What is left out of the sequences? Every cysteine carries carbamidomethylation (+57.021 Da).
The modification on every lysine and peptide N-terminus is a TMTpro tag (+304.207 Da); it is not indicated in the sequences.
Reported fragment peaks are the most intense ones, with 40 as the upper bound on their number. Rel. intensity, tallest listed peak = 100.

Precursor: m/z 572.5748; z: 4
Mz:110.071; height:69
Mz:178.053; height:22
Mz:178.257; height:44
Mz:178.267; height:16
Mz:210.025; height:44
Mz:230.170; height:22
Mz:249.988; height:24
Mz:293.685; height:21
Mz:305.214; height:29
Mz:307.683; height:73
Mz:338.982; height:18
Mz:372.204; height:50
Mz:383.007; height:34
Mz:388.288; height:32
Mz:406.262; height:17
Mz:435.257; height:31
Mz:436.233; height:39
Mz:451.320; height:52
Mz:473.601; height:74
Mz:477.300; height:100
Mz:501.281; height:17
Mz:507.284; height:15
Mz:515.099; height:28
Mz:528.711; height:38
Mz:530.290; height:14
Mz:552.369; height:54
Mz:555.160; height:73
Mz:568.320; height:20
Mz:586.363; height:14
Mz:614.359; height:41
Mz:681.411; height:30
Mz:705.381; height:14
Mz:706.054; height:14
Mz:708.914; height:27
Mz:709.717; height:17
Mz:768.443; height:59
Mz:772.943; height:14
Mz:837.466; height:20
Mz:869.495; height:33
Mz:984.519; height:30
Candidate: TAHEQKDTSETK (99%)
PTMs: only the fixed ones
Molecular formula: C79[13C]21H166N20[15N]6O33
Mass error: +2.8 ppm
Cleavages seen: 11 of 11
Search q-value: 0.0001
Source protein: Leiomodin-3 (Lmod3, E9QA62)
Location: 206-217
Taxon: Mus musculus
Neutral mass: 2286.270 Da
Order not fixed by the main ion series: none
Ions assigned:
Mz:110.071; height:69; annotation:Imm-H
Mz:178.053; height:22; annotation:?
Mz:178.257; height:44; annotation:?
Mz:178.267; height:16; annotation:?
Mz:210.025; height:44; annotation:?
Mz:230.170; height:22; annotation:?
Mz:249.988; height:24; annotation:?
Mz:293.685; height:21; annotation:?
Mz:305.214; height:29; annotation:intact tag
Mz:307.683; height:73; annotation:b3(2+)
Mz:338.982; height:18; annotation:?
Mz:372.204; height:50; annotation:b4(2+)
Mz:383.007; height:34; annotation:?
Mz:388.288; height:32; annotation:?
Mz:406.262; height:17; annotation:b1
Mz:435.257; height:31; annotation:b6(3+)
Mz:436.233; height:39; annotation:b5(2+)
Mz:451.320; height:52; annotation:y1
Mz:473.601; height:74; annotation:b7(3+)
Mz:477.300; height:100; annotation:b2
Mz:501.281; height:17; annotation:?
Mz:507.284; height:15; annotation:b8(3+)
Mz:515.099; height:28; annotation:?
Mz:528.711; height:38; annotation:?
Mz:530.290; height:14; annotation:?
Mz:552.369; height:54; annotation:y2
Mz:555.160; height:73; annotation:?
Mz:568.320; height:20; annotation:prec-NH3(4+)
Mz:586.363; height:14; annotation:a3
Mz:614.359; height:41; annotation:b3
Mz:681.411; height:30; annotation:y3
Mz:705.381; height:14; annotation:?
Mz:706.054; height:14; annotation:?
Mz:708.914; height:27; annotation:y7(2+)
Mz:709.717; height:17; annotation:?
Mz:768.443; height:59; annotation:y4
Mz:772.943; height:14; annotation:y8(2+)
Mz:837.466; height:20; annotation:y9(2+)
Mz:869.495; height:33; annotation:y5
Mz:984.519; height:30; annotation:y6

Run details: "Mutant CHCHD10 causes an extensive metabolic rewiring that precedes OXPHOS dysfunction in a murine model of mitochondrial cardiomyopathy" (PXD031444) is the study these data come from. The specimen is from Mus musculus. Experimental condition: material: heart. Proteolytic enzyme: trypsin. Data were collected with HCD fragmentation on Orbitrap Fusion Lumos.